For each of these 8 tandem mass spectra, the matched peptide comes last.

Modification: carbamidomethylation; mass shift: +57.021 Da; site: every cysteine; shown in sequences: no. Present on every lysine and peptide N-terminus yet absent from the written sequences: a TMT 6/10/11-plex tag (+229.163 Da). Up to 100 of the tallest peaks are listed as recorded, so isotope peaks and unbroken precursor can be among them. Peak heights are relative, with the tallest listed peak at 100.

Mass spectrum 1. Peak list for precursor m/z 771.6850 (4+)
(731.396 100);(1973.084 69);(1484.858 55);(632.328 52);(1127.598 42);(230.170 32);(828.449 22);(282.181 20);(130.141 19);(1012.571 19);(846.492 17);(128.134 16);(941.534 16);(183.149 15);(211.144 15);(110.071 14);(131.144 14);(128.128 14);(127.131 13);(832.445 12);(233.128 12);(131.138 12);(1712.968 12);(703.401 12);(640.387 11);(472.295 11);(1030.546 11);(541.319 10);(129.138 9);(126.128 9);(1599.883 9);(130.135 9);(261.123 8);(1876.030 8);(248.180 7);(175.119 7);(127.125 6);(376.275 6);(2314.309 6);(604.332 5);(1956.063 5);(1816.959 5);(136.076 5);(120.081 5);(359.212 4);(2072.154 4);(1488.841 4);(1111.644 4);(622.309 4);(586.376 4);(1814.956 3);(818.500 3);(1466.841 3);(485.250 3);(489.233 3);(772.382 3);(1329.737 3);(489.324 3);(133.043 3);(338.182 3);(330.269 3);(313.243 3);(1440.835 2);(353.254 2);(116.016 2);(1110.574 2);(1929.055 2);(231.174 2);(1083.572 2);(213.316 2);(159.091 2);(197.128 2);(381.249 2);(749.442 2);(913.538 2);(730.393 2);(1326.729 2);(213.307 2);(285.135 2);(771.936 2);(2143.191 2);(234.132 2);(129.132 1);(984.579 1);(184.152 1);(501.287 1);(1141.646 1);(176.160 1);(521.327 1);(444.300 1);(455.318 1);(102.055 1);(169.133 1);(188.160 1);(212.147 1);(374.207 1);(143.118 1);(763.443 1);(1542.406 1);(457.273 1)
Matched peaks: 102.06 imm E; 110.07 imm H; 120.08 imm F; 126.13 tag reporter; 127.13 tag reporter; 127.13 tag reporter; 128.13 tag reporter; 128.13 tag reporter; 129.13 tag reporter; 129.14 tag reporter; 130.14 tag reporter; 130.14 tag reporter; 131.14 tag reporter; 131.14 tag reporter; 133.04 imm C(cam); 136.08 imm Y; 169.13 internal VP-CO; 175.12 y1; 183.15 internal PL-CO; 184.15 internal PL-CO M+1; 197.13 internal VP; 211.14 internal PL; 212.15 internal PL M+1; 230.17 whole tag; 231.17 whole tag M+1; 233.13 internal PY-CO; 234.13 internal PY-CO M+1; 261.12 internal PY; 282.18 internal PLA; 285.14 internal HF; 338.18 y2; 359.21 b1; 374.21 internal PYL; 381.25 internal VPLA; 444.30 a2; 455.32 internal KP; 472.30 b2; 485.25 y3; 489.23 internal PYLD; 586.38 internal LDK; 604.33 a3; 622.31 y4; 632.33 b3; 703.40 a4; 731.40 b4; 749.44 internal YLDK; 828.45 b5; 832.45 y6; 846.49 internal PYLDK; 913.54 a6; 941.53 b6; 984.58 a7; 1012.57 b7; 1030.55 y8; 1110.57 y9-NH3; 1111.64 b8; 1127.60 y9; 1712.97 y12; 1876.03 y13; 1956.06 y14-NH3; 1973.08 y14; 2072.15 y15; 2143.19 y16
Putative IDs:
#1 ELCVPLAVPYLDKPPTPLHFYR | 99%
Modifications: only the fixed ones | Cleavages seen: 17 of 21 | Measured neutral mass: 3082.711 Da | Order taken from the database: L11-K13, P15-T16, P17-L18

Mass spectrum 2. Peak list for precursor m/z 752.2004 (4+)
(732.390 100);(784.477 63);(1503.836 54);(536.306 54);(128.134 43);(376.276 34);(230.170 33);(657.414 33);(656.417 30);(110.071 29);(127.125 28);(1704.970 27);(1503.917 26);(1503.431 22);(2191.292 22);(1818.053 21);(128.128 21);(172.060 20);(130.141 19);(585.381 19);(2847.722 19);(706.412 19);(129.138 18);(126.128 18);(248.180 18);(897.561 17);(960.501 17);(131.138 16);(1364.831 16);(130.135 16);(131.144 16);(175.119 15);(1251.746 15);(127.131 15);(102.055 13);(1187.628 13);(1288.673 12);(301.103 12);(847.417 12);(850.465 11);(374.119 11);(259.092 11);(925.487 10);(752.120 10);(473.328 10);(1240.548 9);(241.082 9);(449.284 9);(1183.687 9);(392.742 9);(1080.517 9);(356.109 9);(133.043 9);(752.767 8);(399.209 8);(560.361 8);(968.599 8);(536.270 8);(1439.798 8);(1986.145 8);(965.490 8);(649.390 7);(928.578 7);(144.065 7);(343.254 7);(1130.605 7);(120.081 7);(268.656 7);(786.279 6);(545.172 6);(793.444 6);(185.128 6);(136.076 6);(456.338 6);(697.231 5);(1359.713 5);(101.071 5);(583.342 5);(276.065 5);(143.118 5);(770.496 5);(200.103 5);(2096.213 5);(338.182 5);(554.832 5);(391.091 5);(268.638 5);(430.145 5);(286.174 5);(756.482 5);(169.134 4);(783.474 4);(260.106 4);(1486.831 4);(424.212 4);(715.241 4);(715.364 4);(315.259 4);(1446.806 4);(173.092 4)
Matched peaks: 102.06 imm E; 110.07 imm H; 126.13 tag reporter; 127.13 tag reporter; 127.13 tag reporter; 128.13 tag reporter; 128.13 tag reporter; 129.14 tag reporter; 130.14 tag reporter; 130.14 tag reporter; 131.14 tag reporter; 131.14 tag reporter; 230.17 whole tag; 376.28 y1; 560.36 y3; 657.41 y4; 770.50 y5; 1251.75 b7; 1364.83 b8; 1704.97 b11; 1818.05 b12; 1986.15 b14
Putative IDs:
#1 VKLEGHELPNELPAHLLPPSK | 90%
Modifications: only the fixed ones | Cleavages seen: 9 of 20 | Source protein: EH domain-containing protein 3 (EHD3, Q9NZN3) | Measured neutral mass: 3004.772 Da | Order taken from the database: V1-E7, P9-E11, P13-A14, H15-L16, P19-S20

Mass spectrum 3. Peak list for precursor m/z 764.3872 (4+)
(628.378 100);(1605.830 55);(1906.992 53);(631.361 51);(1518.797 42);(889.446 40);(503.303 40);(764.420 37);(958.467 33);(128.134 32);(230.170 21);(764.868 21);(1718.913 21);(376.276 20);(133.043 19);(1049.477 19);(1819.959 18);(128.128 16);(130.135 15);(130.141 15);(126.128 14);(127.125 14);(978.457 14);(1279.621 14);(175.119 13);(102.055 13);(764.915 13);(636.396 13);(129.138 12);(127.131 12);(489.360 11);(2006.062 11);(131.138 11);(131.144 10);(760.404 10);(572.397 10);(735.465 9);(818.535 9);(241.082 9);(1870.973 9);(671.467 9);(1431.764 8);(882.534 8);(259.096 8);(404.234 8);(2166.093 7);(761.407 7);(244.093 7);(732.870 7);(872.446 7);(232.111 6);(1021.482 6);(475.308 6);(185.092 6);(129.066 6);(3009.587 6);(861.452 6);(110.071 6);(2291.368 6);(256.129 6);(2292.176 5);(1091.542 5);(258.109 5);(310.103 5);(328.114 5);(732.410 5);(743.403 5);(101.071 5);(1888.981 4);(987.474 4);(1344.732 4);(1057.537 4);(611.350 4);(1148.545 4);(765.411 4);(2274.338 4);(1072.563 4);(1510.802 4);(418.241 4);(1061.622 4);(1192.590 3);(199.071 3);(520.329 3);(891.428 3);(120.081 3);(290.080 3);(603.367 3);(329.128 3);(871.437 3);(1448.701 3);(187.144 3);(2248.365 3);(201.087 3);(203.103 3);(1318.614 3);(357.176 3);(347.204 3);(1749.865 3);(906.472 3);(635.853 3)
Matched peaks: 101.07 imm Q; 102.06 imm E; 126.13 tag reporter; 127.13 tag reporter; 127.13 tag reporter; 128.13 tag reporter; 128.13 tag reporter; 129.14 tag reporter; 130.14 tag reporter; 130.14 tag reporter; 131.14 tag reporter; 131.14 tag reporter; 133.04 imm C(cam); 175.12 y1; 230.17 whole tag; 258.11 internal QE; 290.08 internal EC; 347.20 y3; 357.18 internal VQE; 404.23 b2; 418.24 y4; 475.31 a3; 503.30 b3; 603.37 a4; 611.35 y6-NH3; 628.38 y6; 631.36 b4; 732.41 a5; 743.40 y7; 760.40 b5; 761.41 b5 M+1; 861.45 a6; 871.44 b6-H2O; 872.45 y8; 889.45 b6; 987.47 y9; 1021.48 a7; 1049.48 b7; 1148.55 b8; 1318.61 b10-H2O; 1344.73 y10; 1431.76 y11; 1518.80 y12; 1605.83 y13; 1718.91 y14; 1819.96 y15; 1888.98 y16-H2O; 1906.99 y16; 2006.06 y17; 2166.09 y18
Putative IDs:
#1 SSVQEECVSTISSSKDEDPLAATR | 99%
Modifications: only the fixed ones | Cleavages seen: 20 of 23 | Source protein: tRNA methyltransferase 10 homolog C (TRMT10C, Q7L0Y3) | Measured neutral mass: 3053.520 Da | Order taken from the database: S1-S2, P19-L20, A22-T23

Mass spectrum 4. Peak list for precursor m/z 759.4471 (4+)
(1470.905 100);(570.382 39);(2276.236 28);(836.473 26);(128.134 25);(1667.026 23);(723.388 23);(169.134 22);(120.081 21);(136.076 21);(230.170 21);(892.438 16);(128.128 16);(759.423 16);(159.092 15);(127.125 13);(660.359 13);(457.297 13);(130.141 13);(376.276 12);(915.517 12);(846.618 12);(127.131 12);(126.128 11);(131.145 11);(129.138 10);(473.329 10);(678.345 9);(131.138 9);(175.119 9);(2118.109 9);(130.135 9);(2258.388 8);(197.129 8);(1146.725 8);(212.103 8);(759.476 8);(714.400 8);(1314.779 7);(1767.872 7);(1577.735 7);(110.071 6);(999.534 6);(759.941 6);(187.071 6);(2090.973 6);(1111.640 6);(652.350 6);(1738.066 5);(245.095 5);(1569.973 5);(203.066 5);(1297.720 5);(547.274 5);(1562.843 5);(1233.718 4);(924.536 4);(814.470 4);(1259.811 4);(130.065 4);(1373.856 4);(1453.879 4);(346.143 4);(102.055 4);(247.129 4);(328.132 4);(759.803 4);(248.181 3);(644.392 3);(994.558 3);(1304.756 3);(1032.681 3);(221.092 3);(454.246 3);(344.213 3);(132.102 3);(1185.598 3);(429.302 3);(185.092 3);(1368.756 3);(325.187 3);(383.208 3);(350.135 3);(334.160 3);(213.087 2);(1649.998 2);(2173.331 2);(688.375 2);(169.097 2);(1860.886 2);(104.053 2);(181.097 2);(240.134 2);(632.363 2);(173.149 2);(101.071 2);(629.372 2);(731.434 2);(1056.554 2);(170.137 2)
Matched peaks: 104.05 imm M; 126.13 tag reporter; 127.13 tag reporter; 127.13 tag reporter; 128.13 tag reporter; 128.13 tag reporter; 129.14 tag reporter; 130.14 tag reporter; 130.14 tag reporter; 131.14 tag reporter; 131.15 tag reporter; 159.09 imm W; 230.17 whole tag; 325.19 internal PNL; 328.13 internal PM[Oxidation]T-H2O; 344.21 b1; 346.14 internal PM[Oxidation]T; 376.28 y1; 383.21 internal PVW; 429.30 a2; 454.25 internal PVWA; 457.30 b2; 570.38 b3; 814.47 b5; 846.62 y3; 915.52 b6; 994.56 b7-H2O; 1032.68 y5; 1111.64 b8; 1146.73 y6; 1233.72 b9-CH4SO; 1259.81 y7; 1297.72 b9; 1304.76 b10-CH4SO; 1368.76 b10; 1373.86 y8; 1453.88 y9-NH3; 1470.91 y9; 1569.97 y10; 1650.00 y11-NH3; 1667.03 y11; 1738.07 y12
Putative IDs:
#1 NILPM[Oxidation]TPVWAPVPNLNADLKK | 99%
Modifications: oxidation on M5 | Cleavages seen: 16 of 20 | Source protein: Protein transport protein Sec24B (SEC24B, O95487) | Measured neutral mass: 3033.759 Da | Order taken from the database: P4-M5, P7-V8, A17-D18, L19-K20

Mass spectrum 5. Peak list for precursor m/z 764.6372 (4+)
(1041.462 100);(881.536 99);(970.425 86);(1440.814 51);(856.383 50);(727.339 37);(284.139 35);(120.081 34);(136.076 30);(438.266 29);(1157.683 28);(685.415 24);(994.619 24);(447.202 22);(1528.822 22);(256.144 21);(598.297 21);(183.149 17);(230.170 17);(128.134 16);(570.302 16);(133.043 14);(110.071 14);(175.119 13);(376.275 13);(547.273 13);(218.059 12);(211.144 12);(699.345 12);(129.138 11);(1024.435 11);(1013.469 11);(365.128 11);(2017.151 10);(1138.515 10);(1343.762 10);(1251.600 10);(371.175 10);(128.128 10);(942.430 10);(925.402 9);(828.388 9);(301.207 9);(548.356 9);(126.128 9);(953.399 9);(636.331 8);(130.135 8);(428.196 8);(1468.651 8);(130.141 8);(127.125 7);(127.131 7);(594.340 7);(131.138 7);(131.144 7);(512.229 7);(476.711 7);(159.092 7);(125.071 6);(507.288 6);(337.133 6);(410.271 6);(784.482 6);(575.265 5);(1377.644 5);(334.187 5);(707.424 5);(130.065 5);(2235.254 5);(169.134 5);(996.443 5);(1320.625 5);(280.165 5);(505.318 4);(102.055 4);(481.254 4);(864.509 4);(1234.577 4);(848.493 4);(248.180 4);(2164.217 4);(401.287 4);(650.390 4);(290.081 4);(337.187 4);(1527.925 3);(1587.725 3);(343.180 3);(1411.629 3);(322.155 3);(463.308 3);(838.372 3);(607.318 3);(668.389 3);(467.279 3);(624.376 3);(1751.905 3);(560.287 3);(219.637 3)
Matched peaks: 102.06 imm E; 110.07 imm H; 120.08 imm F; 126.13 tag reporter; 127.13 tag reporter; 127.13 tag reporter; 128.13 tag reporter; 128.13 tag reporter; 129.14 tag reporter; 130.14 tag reporter; 130.14 tag reporter; 131.14 tag reporter; 131.14 tag reporter; 133.04 imm C(cam); 136.08 imm Y; 159.09 imm W; 175.12 y1; 183.15 internal PL-CO; 211.14 internal PL; 218.06 internal CG; 219.64 b2 2+; 230.17 whole tag; 256.14 internal PW-CO; 284.14 internal PW; 290.08 internal CE; 301.21 b1; 334.19 internal PVH; 365.13 internal CGF; 371.18 internal PLC; 401.29 y3; 410.27 a2; 428.20 internal PLCG; 438.27 b2; 447.20 internal PWY; 476.71 b6-H2O 2+; 481.25 internal PVHF; 512.23 b7-H2O 2+; 548.36 y4; 560.29 internal PWYL; 570.30 a3; 575.27 internal PLCGF; 594.34 internal PVHFL; 598.30 b3; 668.39 y5-NH3; 685.42 y5; 699.35 a4; 707.42 internal PVHFLI; 727.34 b4; 784.48 y6; 828.39 a5; 838.37 b5-H2O; 856.38 b5; 864.51 y7-NH3; 881.54 y7; 942.43 a6; 953.40 b6-NH3; 970.43 b6; 994.62 y8; 1013.47 a7; 1024.44 b7-NH3; 1041.46 b7; 1138.52 b8; 1157.68 y9; 1234.58 b9-NH3; 1251.60 b9; 1343.76 y10; 1411.63 b10; 1440.81 y11; 1468.65 b11
Putative IDs:
#1 AHCEENAPLCGFPWYLPVHFLIR | 99%
Modifications: only the fixed ones | Cleavages seen: 21 of 22 | Source protein: Endoplasmic reticulum metallopeptidase 1 (ERMP1, Q7Z2K6) | Measured neutral mass: 3054.520 Da | Order taken from the database: none

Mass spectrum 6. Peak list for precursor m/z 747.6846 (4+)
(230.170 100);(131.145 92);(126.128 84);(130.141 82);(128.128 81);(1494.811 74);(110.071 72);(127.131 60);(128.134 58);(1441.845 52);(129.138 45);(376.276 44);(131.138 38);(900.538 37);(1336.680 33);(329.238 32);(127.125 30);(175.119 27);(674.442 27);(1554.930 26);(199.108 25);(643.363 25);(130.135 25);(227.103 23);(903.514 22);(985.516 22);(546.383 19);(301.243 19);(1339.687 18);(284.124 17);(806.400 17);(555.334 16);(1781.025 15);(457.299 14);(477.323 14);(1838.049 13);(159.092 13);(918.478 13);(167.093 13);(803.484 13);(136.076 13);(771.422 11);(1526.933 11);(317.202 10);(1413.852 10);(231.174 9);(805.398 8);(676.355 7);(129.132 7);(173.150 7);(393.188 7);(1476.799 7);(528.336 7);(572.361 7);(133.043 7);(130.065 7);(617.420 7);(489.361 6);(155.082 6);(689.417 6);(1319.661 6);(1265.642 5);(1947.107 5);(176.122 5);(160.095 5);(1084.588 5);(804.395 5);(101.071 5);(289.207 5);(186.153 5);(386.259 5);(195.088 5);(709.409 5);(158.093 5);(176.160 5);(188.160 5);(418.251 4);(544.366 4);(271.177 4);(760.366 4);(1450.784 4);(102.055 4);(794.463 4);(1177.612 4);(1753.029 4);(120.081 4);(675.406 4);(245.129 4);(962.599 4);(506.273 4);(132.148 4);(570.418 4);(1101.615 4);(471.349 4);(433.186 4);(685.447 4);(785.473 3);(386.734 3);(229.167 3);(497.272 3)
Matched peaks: 101.07 imm Q; 102.06 imm E; 110.07 imm H; 126.13 tag reporter; 127.13 tag reporter; 127.13 tag reporter; 128.13 tag reporter; 128.13 tag reporter; 129.13 tag reporter; 129.14 tag reporter; 130.14 tag reporter; 130.14 tag reporter; 131.14 tag reporter; 131.15 tag reporter; 132.15 tag reporter M+1; 230.17 whole tag; 231.17 whole tag M+1; 284.12 internal PEG; 301.24 a1; 329.24 b1; 376.28 y1; 457.30 b2; 471.35 y2-H2O; 489.36 y2; 528.34 b3; 546.38 y3; 570.42 internal VKL; 572.36 internal DVK; 617.42 y4; 643.36 b4; 674.44 y5; 685.45 internal DVKL; 771.42 b5; 785.47 y6-H2O; 803.48 y6; 900.54 y7; 985.52 b7; 1084.59 b8; 1413.85 a9; 1441.85 b9; 1526.93 a10; 1554.93 b10; 1753.03 a12; 1781.03 b12; 1838.05 b13
Putative IDs:
#1 VQADQVDVKLPEGHLPEGAGLK | 99%
Modifications: only the fixed ones | Cleavages seen: 18 of 21 | Source protein: Protein AHNAK2 (AHNAK2, Q8IVF2) | Measured neutral mass: 2986.709 Da | Order taken from the database: V6-D7, P11-E12, H14-L15

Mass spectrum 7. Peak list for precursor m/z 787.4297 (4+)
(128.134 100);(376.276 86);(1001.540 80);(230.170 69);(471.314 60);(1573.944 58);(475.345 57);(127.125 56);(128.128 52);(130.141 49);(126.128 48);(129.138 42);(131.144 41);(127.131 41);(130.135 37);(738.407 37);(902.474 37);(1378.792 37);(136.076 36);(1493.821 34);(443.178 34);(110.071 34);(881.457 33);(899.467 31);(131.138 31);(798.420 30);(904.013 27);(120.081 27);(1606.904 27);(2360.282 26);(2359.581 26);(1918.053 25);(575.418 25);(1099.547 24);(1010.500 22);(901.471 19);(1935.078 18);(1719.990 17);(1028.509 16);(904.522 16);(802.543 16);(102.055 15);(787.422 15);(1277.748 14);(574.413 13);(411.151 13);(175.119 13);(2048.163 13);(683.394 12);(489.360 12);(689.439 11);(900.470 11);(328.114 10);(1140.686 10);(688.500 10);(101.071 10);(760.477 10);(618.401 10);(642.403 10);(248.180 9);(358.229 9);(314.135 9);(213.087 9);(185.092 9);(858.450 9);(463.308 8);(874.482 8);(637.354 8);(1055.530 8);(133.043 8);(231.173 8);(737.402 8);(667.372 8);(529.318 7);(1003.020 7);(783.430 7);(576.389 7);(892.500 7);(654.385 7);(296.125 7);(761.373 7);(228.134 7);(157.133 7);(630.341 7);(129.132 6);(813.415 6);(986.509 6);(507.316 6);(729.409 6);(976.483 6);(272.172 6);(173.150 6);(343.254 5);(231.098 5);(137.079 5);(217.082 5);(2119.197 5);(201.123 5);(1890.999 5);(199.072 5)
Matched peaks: 101.07 imm Q; 102.06 imm E; 110.07 imm H; 120.08 imm F; 126.13 tag reporter; 127.13 tag reporter; 127.13 tag reporter; 128.13 tag reporter; 128.13 tag reporter; 129.13 tag reporter; 129.14 tag reporter; 130.14 tag reporter; 130.14 tag reporter; 131.14 tag reporter; 131.14 tag reporter; 185.09 internal PD-CO; 199.07 internal DT-H2O; 201.12 internal SL; 213.09 internal PD; 217.08 internal DT; 230.17 whole tag; 231.10 internal TE; 231.17 whole tag M+1; 328.11 internal PDD; 358.23 b2; 376.28 y1; 471.31 b3; 507.32 y2; 637.35 y3-NH3; 654.39 y3; 683.39 b5; 738.41 y8-H2O 2+; 783.43 y4; 798.42 b6; 881.46 b7-H2O; 899.47 b7; 900.47 b7 M+1; 904.01 y11 2+; 904.52 y11 2+ M+1; 1010.50 b8-H2O; 1028.51 b8; 1099.55 b9; 1140.69 y5; 1277.75 y6; 1378.79 y7; 1493.82 y8; 1606.90 y9; 1719.99 y10; 1918.05 y12-NH3; 1935.08 y12; 2048.16 y13; 2119.20 y14
Putative IDs:
#1 GALPDDTEALQSLIDTHKEFMK | 99%
Modifications: only the fixed ones | Cleavages seen: 19 of 21 | Source protein: Microtubule-actin cross-linking factor 1, isoforms 6/7 (MACF1, O94854) | Measured neutral mass: 3145.690 Da | Order taken from the database: G1-A2, P4-D5

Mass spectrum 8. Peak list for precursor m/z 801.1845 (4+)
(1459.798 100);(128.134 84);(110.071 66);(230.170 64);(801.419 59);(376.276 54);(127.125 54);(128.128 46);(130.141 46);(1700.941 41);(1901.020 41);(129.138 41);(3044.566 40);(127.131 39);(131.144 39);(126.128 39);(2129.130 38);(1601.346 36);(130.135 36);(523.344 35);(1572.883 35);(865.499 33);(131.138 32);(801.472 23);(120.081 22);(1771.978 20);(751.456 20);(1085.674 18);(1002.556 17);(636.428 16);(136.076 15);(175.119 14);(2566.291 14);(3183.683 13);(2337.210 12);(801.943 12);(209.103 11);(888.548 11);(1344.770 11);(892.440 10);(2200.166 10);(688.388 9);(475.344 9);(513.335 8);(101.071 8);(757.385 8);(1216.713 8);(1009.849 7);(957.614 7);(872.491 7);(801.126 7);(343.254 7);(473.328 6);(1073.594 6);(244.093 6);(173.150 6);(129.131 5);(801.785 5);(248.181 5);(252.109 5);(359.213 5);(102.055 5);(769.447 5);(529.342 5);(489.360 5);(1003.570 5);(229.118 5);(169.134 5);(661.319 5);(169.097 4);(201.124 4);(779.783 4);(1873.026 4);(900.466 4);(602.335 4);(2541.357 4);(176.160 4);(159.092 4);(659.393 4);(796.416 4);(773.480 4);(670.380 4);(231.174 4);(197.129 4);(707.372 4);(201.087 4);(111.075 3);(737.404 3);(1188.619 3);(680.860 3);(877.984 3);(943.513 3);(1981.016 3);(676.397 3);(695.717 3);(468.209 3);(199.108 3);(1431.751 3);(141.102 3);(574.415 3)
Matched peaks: 101.07 imm Q; 102.06 imm E; 110.07 imm H; 111.08 imm H M+1; 120.08 imm F; 126.13 tag reporter; 127.13 tag reporter; 127.13 tag reporter; 128.13 tag reporter; 128.13 tag reporter; 129.13 tag reporter; 129.14 tag reporter; 130.14 tag reporter; 130.14 tag reporter; 131.14 tag reporter; 131.14 tag reporter; 201.09 internal AE; 201.12 internal DI-CO; 209.10 internal AH; 229.12 internal DI; 230.17 whole tag; 231.17 whole tag M+1; 244.09 internal QD; 252.11 internal HN; 359.21 b1; 376.28 y1; 523.34 y2; 636.43 y3; 751.46 y4; 865.50 y5; 877.98 b11-NH3 2+; 957.61 b4; 1002.56 y6; 1073.59 y7; 1085.67 b5; 1188.62 y8; 1216.71 b6; 1344.77 b7; 1459.80 b8; 1572.88 b9; 1700.94 b10; 1771.98 b11; 1873.03 a12; 1901.02 b12; 2129.13 b14; 2200.17 b15; 2337.21 b16; 2566.29 b18
Putative IDs:
#1 ELKQQMQDIQAEIDAHNDIFK | 99%
Modifications: only the fixed ones | Cleavages seen: 18 of 20 | Source protein: Utrophin (UTRN, P46939) | Measured neutral mass: 3200.709 Da | Order taken from the database: L2-Q4

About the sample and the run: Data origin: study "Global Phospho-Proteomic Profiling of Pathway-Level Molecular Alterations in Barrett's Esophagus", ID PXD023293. Origin (species): Homo sapiens. The peptides result from digestion with trypsin. Spectrometer: Q Exactive HF-X. Fragments with a clear isotope pattern were recalculated as singly charged ions.